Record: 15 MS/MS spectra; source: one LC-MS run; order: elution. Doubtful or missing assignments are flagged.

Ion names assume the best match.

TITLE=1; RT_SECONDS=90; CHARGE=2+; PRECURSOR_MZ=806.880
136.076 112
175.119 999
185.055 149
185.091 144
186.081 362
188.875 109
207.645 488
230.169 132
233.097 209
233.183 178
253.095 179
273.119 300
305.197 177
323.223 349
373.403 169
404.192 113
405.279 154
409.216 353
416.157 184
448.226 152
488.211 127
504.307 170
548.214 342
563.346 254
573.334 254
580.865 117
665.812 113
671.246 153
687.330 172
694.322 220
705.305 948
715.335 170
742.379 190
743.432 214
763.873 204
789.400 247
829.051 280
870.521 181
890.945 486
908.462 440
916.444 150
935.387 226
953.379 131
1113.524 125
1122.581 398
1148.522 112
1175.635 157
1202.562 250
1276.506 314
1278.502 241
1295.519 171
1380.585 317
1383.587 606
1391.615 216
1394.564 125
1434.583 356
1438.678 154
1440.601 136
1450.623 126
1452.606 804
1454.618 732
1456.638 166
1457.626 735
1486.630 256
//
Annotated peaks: 175.119 y1 +R | 705.305 y6 | 935.387 y8 +ET | 504.307 b2 +[+304.2071]-QA | 908.462 b6 | 273.119 y2-NH3 | 573.334 b3-H2O | 789.400 b5-H2O | 405.279 a1 | 563.346 a3 | 416.157 int TPGC[+57.0215]
Best candidate: [+304.2071]-QASSETPGC[+57.0215]TDR [90%]
Modifications: a TMTpro tag on the N-terminus and carbamidomethylation on C9; Intensity explained: 24%; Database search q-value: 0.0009

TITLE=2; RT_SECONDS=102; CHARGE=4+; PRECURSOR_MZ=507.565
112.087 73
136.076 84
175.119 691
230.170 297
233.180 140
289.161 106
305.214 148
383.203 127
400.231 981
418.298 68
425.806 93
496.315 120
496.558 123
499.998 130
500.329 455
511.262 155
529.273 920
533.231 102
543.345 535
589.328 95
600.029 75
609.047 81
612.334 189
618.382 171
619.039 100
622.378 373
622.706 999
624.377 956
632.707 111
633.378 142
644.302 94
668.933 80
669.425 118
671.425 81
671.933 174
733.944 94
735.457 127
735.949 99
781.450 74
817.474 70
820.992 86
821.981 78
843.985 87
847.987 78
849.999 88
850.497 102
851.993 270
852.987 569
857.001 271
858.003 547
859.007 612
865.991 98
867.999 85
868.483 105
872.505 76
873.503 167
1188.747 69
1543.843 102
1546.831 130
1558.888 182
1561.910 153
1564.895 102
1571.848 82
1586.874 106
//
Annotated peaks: 175.119 y1 +R | 400.231 y3 +PQ | 529.273 y4 +E | 644.302 y5 +D | 589.328 y7^2 +TK[+304.2071] | 418.298 b1 +[+304.2071]-L | 425.806 b2^2 +K[+304.2071] | 500.329 b5^3 +TK[+304.2071]D | 543.345 b6^3 +E | 618.382 b8^3 +PQ | 383.203 y3-NH3 | 511.262 y4-H2O | 112.087 imm(R-NH3) | 305.214 whole tag
Best candidate: [+304.2071]-LK[+304.2071]TK[+304.2071]DEPQR [99%]
Modifications: a TMTpro tag on the N-terminus, a TMTpro tag on K2 and a TMTpro tag on K4; Intensity explained: 33%; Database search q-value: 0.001

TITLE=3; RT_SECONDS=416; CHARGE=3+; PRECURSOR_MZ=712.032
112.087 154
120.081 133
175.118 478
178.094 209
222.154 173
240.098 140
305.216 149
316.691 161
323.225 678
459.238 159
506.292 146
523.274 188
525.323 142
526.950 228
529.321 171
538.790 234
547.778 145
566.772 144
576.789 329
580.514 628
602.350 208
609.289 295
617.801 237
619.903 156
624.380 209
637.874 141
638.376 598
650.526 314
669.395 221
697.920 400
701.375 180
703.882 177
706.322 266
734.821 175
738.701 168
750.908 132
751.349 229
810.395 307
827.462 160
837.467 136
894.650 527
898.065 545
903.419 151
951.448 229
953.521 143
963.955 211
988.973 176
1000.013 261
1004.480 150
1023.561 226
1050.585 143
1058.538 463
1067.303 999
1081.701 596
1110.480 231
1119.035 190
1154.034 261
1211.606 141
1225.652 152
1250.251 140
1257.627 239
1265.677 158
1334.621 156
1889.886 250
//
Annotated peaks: 175.118 y1 +R | 701.375 b4 | 1004.480 b7 +SES | 112.087 imm(R-NH3) | 305.216 whole tag
Best candidate: [+304.2071]-SPPDSESEQLLLETER [60%]; alternatively something else [40%]

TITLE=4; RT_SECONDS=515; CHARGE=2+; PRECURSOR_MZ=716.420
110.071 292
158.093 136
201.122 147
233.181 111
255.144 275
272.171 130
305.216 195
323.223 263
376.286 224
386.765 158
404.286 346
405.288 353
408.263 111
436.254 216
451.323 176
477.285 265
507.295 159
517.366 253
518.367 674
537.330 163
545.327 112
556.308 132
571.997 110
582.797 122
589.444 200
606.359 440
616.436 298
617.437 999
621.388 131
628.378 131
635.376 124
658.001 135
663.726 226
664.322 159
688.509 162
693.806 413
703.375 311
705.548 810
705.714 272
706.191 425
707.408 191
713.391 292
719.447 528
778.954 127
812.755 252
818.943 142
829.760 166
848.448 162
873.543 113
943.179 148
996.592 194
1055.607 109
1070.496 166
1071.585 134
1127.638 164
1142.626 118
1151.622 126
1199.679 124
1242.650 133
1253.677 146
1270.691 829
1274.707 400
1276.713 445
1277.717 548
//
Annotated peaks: 272.171 y2 +PR | 713.391 y7 | 996.592 y10 +AVL | 436.254 b1 +[+304.2071]-M | 507.295 b2 +A | 606.359 b3 +V | 719.447 b4 +L | 158.093 y1-NH3 | 255.144 y2-NH3 | 1055.607 b8-H2O | 408.263 a1 | 707.408 precursor-H2O^2 | 305.216 whole tag
Best candidate: [+304.2071]-MAVLPGLSSPR [99%]
Modifications: a TMTpro tag on the N-terminus; Intensity explained: 18%; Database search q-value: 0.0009

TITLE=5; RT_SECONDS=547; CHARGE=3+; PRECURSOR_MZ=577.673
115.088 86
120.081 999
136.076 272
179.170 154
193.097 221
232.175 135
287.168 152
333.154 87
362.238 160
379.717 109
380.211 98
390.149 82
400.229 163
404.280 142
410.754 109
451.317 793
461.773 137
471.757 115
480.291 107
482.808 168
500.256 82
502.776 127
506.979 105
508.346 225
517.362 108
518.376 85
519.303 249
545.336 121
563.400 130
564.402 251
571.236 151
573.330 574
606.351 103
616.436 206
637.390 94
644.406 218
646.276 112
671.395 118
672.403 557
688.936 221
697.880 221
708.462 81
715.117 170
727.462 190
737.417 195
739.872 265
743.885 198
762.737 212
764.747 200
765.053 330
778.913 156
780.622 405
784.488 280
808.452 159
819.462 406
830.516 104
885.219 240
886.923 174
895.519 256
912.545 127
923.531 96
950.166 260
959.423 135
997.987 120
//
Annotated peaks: 451.317 y1 +K[+304.2071] | 564.402 y2 +L | 727.462 y3 +Y | 784.488 y4 +G | 912.545 y5 +Q | 362.238 b1 +[+304.2071]-G | 573.330 b3 +PN | 672.403 b4 +V | 819.462 b5 +F | 895.519 y5-NH3 | 545.336 a3 | 644.406 a4 | 333.154 int FQG | 120.081 imm(F) | 136.076 imm(Y)
Best candidate: [+304.2071]-GPNVFQGYLK[+304.2071] [99%]
Modifications: a TMTpro tag on the N-terminus and a TMTpro tag on K10; Intensity explained: 40%; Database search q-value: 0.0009

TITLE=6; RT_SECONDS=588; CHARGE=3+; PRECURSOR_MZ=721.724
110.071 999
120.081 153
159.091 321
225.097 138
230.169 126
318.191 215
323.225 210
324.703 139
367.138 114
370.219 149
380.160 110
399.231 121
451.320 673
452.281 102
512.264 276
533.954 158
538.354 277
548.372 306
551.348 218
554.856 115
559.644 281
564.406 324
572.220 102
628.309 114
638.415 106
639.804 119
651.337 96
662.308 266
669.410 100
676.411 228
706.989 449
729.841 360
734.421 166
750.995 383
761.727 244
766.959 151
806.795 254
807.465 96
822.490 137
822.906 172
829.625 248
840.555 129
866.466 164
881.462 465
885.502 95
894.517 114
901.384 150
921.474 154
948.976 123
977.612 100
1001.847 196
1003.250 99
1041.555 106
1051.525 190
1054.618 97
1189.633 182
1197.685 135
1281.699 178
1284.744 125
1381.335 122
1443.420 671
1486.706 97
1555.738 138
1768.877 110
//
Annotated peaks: 451.320 y1 +K[+304.2071] | 564.406 y2 +L | 840.555 y4 +YI | 977.612 y5 +H | 822.906 y10^2 | 662.308 b8^2 | 638.415 a3 | 367.138 int NDH | 110.071 imm(H) | 120.081 imm(F)
Best candidate: [+304.2071]-ITFMC[+57.0215]NDHYILK[+304.2071] [99%]
Modifications: a TMTpro tag on the N-terminus, carbamidomethylation on C5 and a TMTpro tag on K12; Intensity explained: 23%; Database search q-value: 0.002

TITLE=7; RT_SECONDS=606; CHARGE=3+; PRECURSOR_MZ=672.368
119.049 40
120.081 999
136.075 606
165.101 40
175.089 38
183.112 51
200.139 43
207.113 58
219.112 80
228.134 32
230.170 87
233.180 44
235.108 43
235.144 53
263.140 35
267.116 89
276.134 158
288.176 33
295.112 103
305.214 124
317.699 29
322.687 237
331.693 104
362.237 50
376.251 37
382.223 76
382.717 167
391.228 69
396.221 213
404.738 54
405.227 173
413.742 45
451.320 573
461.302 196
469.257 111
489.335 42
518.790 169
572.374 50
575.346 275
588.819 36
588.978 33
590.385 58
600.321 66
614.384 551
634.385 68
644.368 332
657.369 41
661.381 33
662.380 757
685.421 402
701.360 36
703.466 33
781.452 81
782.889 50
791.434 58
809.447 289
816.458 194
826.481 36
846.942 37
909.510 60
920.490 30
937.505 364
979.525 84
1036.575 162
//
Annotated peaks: 451.320 y1 +K[+304.2071] | 614.384 y2 +Y | 685.421 y3 +A | 816.458 y4 +M | 979.525 y5 +Y | 362.237 b1 +[+304.2071]-G | 461.302 b2 +V | 575.346 b3 +N | 662.380 b4 +S | 809.447 b5 +F | 937.505 b6 +Q | 1036.575 b7 +V | 644.368 b4-H2O | 791.434 b5-H2O | 634.385 a4 | 781.452 a5 | 909.510 a6 | 200.139 int QV-CO | 207.113 int SF-CO | 228.134 int QV | 235.108 int SF | 235.144 int VY-CO | 263.140 int VY | 267.116 int YM-CO | 276.134 int FQ | 295.112 int YM | 120.081 imm(F) | 136.075 imm(Y) | 305.214 whole tag
Best candidate: [+304.2071]-GVNSFQVYMAYK[+304.2071] [99%]
Modifications: a TMTpro tag on the N-terminus and a TMTpro tag on K12; Intensity explained: 73%; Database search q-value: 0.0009

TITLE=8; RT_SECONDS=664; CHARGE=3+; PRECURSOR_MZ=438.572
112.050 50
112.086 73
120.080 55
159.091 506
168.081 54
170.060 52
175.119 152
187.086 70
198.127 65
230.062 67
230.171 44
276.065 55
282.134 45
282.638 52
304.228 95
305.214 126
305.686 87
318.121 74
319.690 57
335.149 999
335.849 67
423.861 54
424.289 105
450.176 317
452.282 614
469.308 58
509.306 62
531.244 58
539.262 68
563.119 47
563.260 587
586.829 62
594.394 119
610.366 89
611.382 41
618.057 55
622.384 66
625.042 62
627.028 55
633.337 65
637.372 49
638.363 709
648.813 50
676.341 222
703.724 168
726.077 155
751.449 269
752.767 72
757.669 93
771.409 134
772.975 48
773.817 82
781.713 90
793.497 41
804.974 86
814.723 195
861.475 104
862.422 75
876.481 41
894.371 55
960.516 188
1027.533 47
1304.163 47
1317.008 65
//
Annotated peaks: 175.119 y1 +R | 335.149 y2 +C[+57.0215] | 168.081 y2^2 | 450.176 y3 +D | 563.260 y4 +I | 282.134 y4^2 | 676.341 y5 +L | 862.422 y6 +W | 452.282 b1 +[+304.2071]-F | 638.363 b2 +W | 751.449 b3 +L | 318.121 y2-NH3 | 424.289 a1 | 610.366 a2 | 276.065 int DC[+57.0215] | 112.086 imm(R-NH3) | 120.080 imm(F) | 159.091 imm(W) | 305.214 whole tag
Best candidate: [+304.2071]-FWLIDC[+57.0215]R [99%]
Modifications: a TMTpro tag on the N-terminus and carbamidomethylation on C6; Intensity explained: 60%; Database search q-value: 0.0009

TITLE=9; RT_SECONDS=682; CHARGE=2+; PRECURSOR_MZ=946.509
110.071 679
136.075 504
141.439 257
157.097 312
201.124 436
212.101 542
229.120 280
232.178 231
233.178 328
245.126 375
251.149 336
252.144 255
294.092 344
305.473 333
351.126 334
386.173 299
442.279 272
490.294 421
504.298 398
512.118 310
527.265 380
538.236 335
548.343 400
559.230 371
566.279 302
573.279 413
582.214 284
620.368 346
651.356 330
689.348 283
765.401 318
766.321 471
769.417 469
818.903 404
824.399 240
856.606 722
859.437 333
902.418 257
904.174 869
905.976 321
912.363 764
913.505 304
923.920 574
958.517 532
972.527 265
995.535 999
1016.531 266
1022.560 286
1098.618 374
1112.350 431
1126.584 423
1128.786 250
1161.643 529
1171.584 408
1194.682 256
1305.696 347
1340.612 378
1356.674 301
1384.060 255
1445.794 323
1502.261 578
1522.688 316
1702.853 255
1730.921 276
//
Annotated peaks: 859.437 y7 | 972.527 y8 +L | 1305.696 y10 +FW | 490.294 b2 +[+304.2071]-GQ | 110.071 imm(H)
Best candidate: [+304.2071]-GQPFWLTLHFEGR [90%]
Modifications: a TMTpro tag on the N-terminus; Intensity explained: 8%; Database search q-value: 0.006

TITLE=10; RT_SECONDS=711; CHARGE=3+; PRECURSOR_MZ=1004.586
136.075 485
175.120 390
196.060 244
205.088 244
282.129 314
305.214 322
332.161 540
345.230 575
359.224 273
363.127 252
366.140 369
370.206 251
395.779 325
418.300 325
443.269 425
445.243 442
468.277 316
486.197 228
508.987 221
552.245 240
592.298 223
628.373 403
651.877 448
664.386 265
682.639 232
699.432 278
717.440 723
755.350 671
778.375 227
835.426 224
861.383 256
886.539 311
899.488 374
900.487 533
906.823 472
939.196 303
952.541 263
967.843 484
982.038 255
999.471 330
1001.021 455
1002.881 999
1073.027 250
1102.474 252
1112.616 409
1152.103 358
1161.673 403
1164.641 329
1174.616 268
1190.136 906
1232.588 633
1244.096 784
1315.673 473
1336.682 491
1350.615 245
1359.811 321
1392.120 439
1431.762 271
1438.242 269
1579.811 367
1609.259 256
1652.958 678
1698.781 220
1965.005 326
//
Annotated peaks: 628.373 y5^2 | 1652.958 y9 | 418.300 b1 +[+304.2071]-L | 717.440 b4 +EGI | 1161.673 b8 | 1359.811 b10 +VV | 699.432 b4-H2O | 136.075 imm(Y) | 305.214 whole tag
Best candidate: [+304.2071]-LEGIPAYIVVPQTAPDC[+57.0215]K[+304.2071]K[+304.2071] [90%]
Modifications: a TMTpro tag on the N-terminus, carbamidomethylation on C17, a TMTpro tag on K18 and a TMTpro tag on K19; Intensity explained: 16%; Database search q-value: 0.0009

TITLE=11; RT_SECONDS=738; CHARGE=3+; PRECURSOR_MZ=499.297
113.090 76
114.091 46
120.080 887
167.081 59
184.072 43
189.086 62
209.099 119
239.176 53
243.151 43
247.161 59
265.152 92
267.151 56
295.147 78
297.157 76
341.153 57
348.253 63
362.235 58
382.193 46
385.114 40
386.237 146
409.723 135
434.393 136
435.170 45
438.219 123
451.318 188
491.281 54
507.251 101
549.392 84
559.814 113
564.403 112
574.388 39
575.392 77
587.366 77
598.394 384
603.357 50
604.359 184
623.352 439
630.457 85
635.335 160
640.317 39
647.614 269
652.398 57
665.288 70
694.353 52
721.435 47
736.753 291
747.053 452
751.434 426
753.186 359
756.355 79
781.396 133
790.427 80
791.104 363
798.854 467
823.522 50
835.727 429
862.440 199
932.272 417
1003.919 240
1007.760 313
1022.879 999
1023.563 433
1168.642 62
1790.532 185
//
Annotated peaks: 451.318 y1 +K[+304.2071] | 598.394 y2 +F | 362.235 b1 +[+304.2071]-G | 491.281 b2 +E | 604.359 b3 +I | 751.434 b4 +F | 120.080 imm(F)
Best candidate: [+304.2071]-GEIFFFK[+304.2071] [50%]; alternatively [+304.2071]-GELFFFK[+304.2071] [50%]

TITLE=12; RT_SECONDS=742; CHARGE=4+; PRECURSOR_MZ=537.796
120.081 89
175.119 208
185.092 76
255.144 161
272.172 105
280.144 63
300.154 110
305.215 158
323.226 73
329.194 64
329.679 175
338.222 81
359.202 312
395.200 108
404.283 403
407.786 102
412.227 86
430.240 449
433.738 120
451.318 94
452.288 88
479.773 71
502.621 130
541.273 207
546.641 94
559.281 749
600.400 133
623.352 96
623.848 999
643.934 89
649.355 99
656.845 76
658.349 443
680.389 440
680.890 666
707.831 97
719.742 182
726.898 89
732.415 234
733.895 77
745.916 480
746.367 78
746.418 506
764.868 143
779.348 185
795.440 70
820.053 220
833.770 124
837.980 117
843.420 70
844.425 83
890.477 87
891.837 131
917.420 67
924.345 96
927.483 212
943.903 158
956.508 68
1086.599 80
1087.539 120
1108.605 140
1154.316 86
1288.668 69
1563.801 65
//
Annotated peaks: 175.119 y1 +R | 272.172 y2 +P | 359.202 y3 +S | 430.240 y4 +A | 559.281 y5 +E | 280.144 y5^2 | 658.349 y6 +V | 329.679 y6^2 | 395.200 y7^2 +M | 404.283 b1 +[+304.2071]-V | 600.400 b3 +PV | 452.288 b5^2 +FR | 623.848 b8^2 +PMD | 680.389 b9^2 +L | 745.916 b10^2 +M | 795.440 b11^2 +V | 255.144 y2-NH3 | 412.227 y4-H2O | 541.273 y5-H2O | 185.092 int SP | 300.154 int VEA | 120.081 imm(F) | 305.215 whole tag | 680.890 b9^2 M+1 | 746.418 b10^2 M+1
Best candidate: [+304.2071]-VPVFRPMDLMVEASPR [99%]
Modifications: a TMTpro tag on the N-terminus; Intensity explained: 63%; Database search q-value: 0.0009

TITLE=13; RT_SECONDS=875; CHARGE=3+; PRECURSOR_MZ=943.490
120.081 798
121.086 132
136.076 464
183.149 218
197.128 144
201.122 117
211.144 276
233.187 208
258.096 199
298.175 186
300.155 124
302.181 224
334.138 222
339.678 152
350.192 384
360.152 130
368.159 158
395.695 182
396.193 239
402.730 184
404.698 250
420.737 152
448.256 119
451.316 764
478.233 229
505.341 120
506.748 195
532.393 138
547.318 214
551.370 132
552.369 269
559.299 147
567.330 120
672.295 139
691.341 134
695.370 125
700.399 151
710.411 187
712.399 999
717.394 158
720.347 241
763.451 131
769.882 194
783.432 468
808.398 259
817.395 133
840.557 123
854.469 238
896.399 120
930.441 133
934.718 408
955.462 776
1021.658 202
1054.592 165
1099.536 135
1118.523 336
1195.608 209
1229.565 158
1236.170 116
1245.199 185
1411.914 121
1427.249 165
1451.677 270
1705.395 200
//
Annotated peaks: 451.316 y1 +K[+304.2071] | 552.369 y2 +T | 712.399 y3 +C[+57.0215] | 783.432 y4 +A | 854.469 y5 +A | 1054.592 y7 +SL | 547.318 b3 +[+304.2071]-GQG | 808.398 b5 +TC[+57.0215] | 955.462 b6 +F | 1118.523 b7 +Y | 1451.677 b10 +FGE | 695.370 y3-NH3 | 183.149 int LP-CO | 201.122 int LS | 211.144 int LP | 298.175 int PLS | 300.155 int GEL | 334.138 int FGE | 368.159 int YFG | 120.081 imm(F) | 136.076 imm(Y)
Best candidate: [+304.2071]-GQGTC[+57.0215]FYFGELPLSLAAC[+57.0215]TK[+304.2071] [99%]
Modifications: a TMTpro tag on the N-terminus, carbamidomethylation on C5, carbamidomethylation on C18 and a TMTpro tag on K20; Intensity explained: 50%; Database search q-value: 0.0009

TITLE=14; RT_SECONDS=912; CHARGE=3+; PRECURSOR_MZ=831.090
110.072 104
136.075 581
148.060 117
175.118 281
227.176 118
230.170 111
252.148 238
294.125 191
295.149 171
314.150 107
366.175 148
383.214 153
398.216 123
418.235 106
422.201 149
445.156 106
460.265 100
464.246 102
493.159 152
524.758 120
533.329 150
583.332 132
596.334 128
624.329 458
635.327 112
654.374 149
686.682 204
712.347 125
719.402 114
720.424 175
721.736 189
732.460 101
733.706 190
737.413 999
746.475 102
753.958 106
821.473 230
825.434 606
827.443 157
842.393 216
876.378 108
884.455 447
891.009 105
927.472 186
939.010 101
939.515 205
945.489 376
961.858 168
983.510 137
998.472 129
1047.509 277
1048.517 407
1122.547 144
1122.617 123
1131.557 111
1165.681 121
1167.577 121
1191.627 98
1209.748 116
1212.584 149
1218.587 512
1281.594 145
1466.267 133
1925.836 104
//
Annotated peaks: 175.118 y1 +R | 383.214 y3 +AH | 583.332 y5 +SL | 945.489 y9 | 1131.557 y11 +AD | 1218.587 y12 +S | 624.329 b3 +[+304.2071]-DGF | 737.413 b4 +L | 884.455 b5 +M[+15.9949] | 1047.509 b6 +Y | 295.149 y2-NH3 | 927.472 y9-H2O | 464.246 y9-H2O^2 | 719.402 b4-H2O | 983.510 b6-CH4SO | 596.334 a3 | 227.176 int LL | 110.072 imm(H) | 136.075 imm(Y)
Best candidate: [+304.2071]-DGFLM[+15.9949]YLLSADGSAFSLAHR [99%]
Modifications: a TMTpro tag on the N-terminus and oxidation on M5; Intensity explained: 43%; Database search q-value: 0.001

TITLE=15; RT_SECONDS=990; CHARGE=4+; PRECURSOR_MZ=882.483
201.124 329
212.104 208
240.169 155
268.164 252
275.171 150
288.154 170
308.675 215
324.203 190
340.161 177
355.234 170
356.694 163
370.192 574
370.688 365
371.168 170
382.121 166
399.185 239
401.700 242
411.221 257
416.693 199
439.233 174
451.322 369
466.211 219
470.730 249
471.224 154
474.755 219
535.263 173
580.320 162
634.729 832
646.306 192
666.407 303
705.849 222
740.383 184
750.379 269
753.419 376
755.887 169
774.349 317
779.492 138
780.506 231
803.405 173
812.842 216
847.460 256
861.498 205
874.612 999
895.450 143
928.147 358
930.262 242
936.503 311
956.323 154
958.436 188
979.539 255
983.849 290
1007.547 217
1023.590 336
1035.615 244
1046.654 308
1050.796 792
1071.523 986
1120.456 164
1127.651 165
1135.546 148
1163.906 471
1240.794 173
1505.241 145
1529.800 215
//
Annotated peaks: 451.322 y1 +K[+304.2071] | 666.407 y4 +SGA | 779.492 y5 +L | 1046.654 y8 +PGI | 958.436 b5 | 1071.523 b6 +L | 1529.800 y26-NH3^2
Best candidate: [+304.2071]-FM[+15.9949]C[+57.0215]AQLPNQVLESISIIDTPGILSGAK[+304.2071] [60%]; alternatively something else [40%]

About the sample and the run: The origin of the sample is Homo sapiens. Sample conditions: run type: fraction series; material: spinal cord tissue; extract: high-pH reversed-phase peptide fraction; fraction: 25. Proteolysis was carried out with trypsin. The fragmentation method was HCD, and the measurements were made on Orbitrap Astral.